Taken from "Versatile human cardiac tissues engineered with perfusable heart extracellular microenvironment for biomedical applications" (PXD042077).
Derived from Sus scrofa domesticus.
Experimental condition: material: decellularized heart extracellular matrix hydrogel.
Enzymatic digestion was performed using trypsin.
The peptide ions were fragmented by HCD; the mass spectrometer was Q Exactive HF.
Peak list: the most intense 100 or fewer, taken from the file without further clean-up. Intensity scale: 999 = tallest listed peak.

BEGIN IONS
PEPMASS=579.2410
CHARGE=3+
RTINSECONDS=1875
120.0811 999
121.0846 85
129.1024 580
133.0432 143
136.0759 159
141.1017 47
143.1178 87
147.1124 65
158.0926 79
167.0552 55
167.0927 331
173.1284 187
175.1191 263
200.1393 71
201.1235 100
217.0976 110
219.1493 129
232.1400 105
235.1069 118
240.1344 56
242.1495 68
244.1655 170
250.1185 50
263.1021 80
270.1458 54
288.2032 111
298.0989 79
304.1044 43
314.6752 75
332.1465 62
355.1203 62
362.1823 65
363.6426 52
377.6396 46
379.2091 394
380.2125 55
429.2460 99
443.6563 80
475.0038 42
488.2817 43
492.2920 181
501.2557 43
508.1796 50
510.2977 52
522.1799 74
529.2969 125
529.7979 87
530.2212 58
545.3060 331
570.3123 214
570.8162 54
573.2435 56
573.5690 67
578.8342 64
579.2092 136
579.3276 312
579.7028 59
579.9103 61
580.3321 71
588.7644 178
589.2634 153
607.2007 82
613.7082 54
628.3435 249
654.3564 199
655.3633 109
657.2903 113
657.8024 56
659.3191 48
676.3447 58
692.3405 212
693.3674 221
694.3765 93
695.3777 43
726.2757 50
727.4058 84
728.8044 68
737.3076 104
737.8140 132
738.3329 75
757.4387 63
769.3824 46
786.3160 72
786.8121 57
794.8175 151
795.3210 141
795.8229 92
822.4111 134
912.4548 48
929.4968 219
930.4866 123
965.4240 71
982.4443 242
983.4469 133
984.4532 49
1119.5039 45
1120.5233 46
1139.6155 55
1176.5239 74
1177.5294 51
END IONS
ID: FDC[+57.0215]HH[+57.0215]C[+57.0215]ENSLFGR (fairly high)
Modified residues: carbamidomethylation on C3, carbamidomethylation on H5 and carbamidomethylation on C6
Elemental formula: C72H102N24O23S2
Calculated monoisotopic mass: 1734.6991 Da
Precursor error: +1.2 ppm
Backbone bonds with an ion: 11 of 12
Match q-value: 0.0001
Fragment annotation:
  175.1191 y1
  232.1400 y2
  379.2091 y3
  492.2920 y4
  693.3674 y6
  822.4111 y7
  982.4443 y8
  1176.5239 y9
  588.7644 y9 2+
  657.2903 y10 2+
  737.3076 y11 2+
  794.8175 y12 2+
  530.2212 y12 3+
  263.1021 b2
  377.6396 b5 2+
  522.1799 b7 2+
  158.0926 y1-NH3
  362.1823 y3-NH3
  676.3447 y6-NH3
  786.3160 y12-NH3 2+
  613.7082 b9-H2O 2+
  235.1069 a2
  573.5690 prec-NH3 3+
  607.2007 internal DC[+57.0215]HH[+57.0215]
  120.0811 F immonium
  133.0432 C(cam) immonium
  121.0846 F immonium isotope
  380.2125 y3 isotope
  589.2634 y9 2+ isotope
  694.3765 y6 isotope
  695.3777 y6 2nd isotope
  737.8140 y11 2+ isotope
  786.8121 y12-NH3 2+ isotope
  795.3210 y12 2+ isotope
  795.8229 y12 2+ 2nd isotope
  983.4469 y8 isotope
  984.4532 y8 2nd isotope
  1177.5294 y9 isotope